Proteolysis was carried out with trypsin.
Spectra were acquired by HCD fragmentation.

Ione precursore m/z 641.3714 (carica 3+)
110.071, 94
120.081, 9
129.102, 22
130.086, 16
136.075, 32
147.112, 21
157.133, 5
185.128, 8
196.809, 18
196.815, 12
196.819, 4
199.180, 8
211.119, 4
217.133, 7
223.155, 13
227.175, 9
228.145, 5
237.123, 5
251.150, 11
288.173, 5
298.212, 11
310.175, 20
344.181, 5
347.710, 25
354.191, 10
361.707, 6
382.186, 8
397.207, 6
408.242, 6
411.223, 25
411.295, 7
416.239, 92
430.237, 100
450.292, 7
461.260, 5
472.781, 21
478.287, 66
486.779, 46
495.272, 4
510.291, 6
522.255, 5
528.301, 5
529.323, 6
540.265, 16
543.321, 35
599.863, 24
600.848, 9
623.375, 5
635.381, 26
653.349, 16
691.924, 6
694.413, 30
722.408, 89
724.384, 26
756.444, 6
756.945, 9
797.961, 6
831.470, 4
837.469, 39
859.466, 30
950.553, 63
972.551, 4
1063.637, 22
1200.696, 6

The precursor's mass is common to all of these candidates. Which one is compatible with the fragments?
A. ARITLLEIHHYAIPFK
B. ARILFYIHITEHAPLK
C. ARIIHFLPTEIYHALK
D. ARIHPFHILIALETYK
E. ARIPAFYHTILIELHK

Choice D (ARIHPFHILIALETYK). Matches (b and y ions) = 2 for A, 2 for B, 2 for C, 25 for D and 2 for E.

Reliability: 0.99
What each peak is: 147.11 -> y1+; 310.18 -> y2+; 411.22 -> y3+; 540.27 -> y4+; 653.35 -> y5+; 724.38 -> y6+; 837.47 -> y7+; 950.55 -> y8+; 1063.64 -> y9+; 1200.70 -> y10+; 600.85 -> y10++; 228.15 -> b2+; 478.29 -> b4+; 288.17 -> b5++; 722.41 -> b6+; 361.71 -> b6++; 859.47 -> b7+; 430.24 -> b7++; 972.55 -> b8+; 486.78 -> b8++; 543.32 -> b9++; 599.86 -> b10++; 635.38 -> b11++; 691.92 -> b12++; 756.44 -> b13++; 129.10 -> y1-H2O+; 130.09 -> y1-NH3+; 522.26 -> y4-H2O+; 211.12 -> b2-NH3+; 461.26 -> b4-NH3+; 797.96 -> b14-H2O++; 450.29 -> a4+; 694.41 -> a6+; 831.47 -> a7+; 157.13 -> IA-CO internal; 185.13 -> IA internal; 199.18 -> IL-CO internal; 223.16 -> IH-CO internal; 227.18 -> IL internal; 251.15 -> IH internal; 298.21 -> LIA internal; 344.18 -> LET internal; 382.19 -> HPF internal; 411.30 -> ILIA internal; 495.27 -> IHPF internal; 110.07 -> immonium H; 120.08 -> immonium F; 136.08 -> immonium Y; 756.95 -> b13++ isotope